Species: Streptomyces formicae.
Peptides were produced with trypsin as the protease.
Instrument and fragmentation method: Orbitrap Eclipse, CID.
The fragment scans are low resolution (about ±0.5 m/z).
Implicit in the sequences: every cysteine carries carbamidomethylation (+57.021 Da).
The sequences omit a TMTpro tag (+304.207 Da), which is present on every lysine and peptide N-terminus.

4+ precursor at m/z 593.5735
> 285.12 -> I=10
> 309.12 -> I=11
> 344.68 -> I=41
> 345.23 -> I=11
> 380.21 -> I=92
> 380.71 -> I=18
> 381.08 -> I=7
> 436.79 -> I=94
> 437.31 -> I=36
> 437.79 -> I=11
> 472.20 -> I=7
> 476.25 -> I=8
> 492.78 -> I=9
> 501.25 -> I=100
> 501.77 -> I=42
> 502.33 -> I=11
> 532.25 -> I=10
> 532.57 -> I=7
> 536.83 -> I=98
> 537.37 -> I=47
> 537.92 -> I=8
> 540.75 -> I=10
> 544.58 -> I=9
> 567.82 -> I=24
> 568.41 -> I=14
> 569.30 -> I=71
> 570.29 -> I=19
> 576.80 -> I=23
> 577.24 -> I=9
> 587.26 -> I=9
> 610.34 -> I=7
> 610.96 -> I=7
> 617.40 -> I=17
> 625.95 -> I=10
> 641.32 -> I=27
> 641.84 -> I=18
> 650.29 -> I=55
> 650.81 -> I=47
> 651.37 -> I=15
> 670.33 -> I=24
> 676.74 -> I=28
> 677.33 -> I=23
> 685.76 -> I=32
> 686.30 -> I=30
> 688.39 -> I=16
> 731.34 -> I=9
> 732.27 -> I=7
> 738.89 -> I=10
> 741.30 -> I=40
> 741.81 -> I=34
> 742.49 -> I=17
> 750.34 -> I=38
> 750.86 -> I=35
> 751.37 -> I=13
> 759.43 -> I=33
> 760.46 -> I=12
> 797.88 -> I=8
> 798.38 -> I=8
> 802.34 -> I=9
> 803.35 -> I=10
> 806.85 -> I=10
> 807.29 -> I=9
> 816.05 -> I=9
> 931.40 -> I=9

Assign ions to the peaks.
285.12 = y5++ | 472.20 = y4 | 569.30 = y5 | 570.29 = y5 iso1 | 576.80 = y11++ | 610.34 = b10++ | 617.40 = b4 | 650.29 = y12++ | 670.33 = y6 | 685.76 = y13++ | 688.39 = b5 | 741.30 = y7 | 750.34 = y14++ | 759.43 = b6 | 760.46 = b6 iso1 | 797.88 = y15-H2O++ | 816.05 = b14++

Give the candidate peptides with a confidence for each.
AAVAAALEAFPGWAATPPAER (prob. 0.99)

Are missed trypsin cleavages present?
No missed cleavages.